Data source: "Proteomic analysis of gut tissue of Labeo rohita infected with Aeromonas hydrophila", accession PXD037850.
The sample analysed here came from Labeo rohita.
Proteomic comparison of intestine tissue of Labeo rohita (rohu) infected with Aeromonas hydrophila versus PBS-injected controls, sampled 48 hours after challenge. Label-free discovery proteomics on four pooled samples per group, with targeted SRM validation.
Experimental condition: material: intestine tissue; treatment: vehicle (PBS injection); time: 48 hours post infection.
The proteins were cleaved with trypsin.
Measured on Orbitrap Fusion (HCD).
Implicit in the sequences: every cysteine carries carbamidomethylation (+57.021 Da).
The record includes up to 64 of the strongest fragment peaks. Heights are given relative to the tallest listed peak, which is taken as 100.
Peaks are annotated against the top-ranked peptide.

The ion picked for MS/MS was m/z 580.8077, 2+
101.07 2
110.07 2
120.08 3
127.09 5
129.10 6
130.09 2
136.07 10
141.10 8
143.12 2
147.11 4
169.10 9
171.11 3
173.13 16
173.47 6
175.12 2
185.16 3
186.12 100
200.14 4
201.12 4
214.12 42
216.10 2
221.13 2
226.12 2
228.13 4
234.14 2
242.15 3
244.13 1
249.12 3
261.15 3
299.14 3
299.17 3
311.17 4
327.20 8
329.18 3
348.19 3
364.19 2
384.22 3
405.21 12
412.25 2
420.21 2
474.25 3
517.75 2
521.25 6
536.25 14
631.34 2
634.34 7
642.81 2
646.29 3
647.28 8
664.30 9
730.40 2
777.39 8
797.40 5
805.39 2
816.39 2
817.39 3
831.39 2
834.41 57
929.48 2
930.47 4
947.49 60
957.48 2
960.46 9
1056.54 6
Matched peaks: 186.12: a2+ | 947.49: y9+ | 834.41: y8+ | 214.12: b2+ | 536.25: y5+ | 405.21: y4+ | 664.30: y6+ | 327.20: b3+ | 647.28: y6-NH3+ | 777.39: y7+ | 129.10: y1-H2O+ | 930.47: y9-NH3+ | 147.11: y1+ | 348.19: y3+ | 261.15: y2+ | 474.25: y9++ | 299.17: GLQ internal | 171.11: IG internal | 384.22: b4+ | 242.15: LQ internal | 646.29: y6-H2O+ | 412.25: IGLQ internal | 929.48: y9-H2O+ | 816.39: y8-H2O+ | 143.12: IG-CO internal | 130.09: y1-NH3+ | 101.07: imm Q | 244.13: y2-NH3+
Proposed peptide: NVIGLQMGSNK (0.99)
Modified residues: none | Molecular formula: C48H85N15O16S | Calculated monoisotopic mass: 1159.6019 Da | Mass error: -0.9 ppm | Share of listed intensity explained: 71% | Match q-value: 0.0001 | Measured neutral mass: 1159.601 Da
Likely also present: SIYYITGESK, 2+, precursor 580.80. Ions: 201.12: b2+ | 234.14: y2+ | 364.19: b3+ | 420.21: y4+ | 521.25: y5+ | 634.34: y6+ | 797.40: y7+ | 960.46: y8+